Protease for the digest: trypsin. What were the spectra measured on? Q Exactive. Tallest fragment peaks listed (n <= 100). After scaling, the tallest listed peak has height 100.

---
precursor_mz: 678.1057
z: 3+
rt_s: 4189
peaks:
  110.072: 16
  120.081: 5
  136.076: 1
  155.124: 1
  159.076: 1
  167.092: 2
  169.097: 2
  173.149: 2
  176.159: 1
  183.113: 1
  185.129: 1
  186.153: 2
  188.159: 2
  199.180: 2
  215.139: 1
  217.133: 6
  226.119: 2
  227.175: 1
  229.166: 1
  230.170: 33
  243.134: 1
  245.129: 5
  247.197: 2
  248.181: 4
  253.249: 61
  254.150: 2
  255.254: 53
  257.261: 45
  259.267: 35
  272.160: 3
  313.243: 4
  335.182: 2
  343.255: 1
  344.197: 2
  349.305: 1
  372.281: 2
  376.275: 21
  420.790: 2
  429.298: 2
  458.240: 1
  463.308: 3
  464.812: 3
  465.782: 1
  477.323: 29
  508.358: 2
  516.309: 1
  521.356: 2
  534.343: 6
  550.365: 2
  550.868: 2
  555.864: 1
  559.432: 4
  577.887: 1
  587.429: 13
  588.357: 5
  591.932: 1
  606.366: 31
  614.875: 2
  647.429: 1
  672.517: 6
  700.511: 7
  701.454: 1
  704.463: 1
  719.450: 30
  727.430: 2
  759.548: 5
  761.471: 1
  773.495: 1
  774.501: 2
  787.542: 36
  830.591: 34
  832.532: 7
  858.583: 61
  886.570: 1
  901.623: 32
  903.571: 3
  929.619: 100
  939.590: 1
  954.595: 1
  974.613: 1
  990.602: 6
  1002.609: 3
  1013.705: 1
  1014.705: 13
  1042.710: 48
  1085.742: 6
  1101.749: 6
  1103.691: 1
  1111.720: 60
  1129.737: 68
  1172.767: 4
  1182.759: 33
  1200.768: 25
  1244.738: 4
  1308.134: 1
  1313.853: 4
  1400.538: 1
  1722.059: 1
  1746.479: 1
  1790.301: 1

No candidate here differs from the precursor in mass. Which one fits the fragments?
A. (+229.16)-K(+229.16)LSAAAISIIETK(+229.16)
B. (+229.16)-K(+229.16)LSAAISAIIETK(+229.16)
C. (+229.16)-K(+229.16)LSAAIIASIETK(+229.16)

Candidate B. Matches among the b and y ions: 13 for A, 17 for B and 13 for C.

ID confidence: 0.99
Labelled peaks:
- 159.076: internal SA
- 185.129: internal AI
- 199.180: internal II-CO
- 215.139: internal IE-CO
- 227.175: internal II
- 230.170: whole tag
- 243.134: internal IE
- 254.150: internal LSA-H2O
- 272.160: internal LSA
- 376.275: y1
- 420.790: b4-H2O++
- 477.323: y2
- 559.432: a1
- 587.429: b1
- 588.357: y3-H2O
- 606.366: y3
- 614.875: y10-NH3++
- 672.517: a2
- 700.511: b2
- 719.450: y4
- 759.548: a3
- 787.542: b3
- 830.591: a4
- 832.532: y5
- 858.583: b4
- 901.623: a5
- 903.571: y6
- 929.619: b5
- 990.602: y7
- 1014.705: a6
- 1042.710: b6
- 1103.691: y8
- 1111.720: b7-H2O
- 1129.737: b7
- 1182.759: b8-H2O
- 1200.768: b8
- 1313.853: b9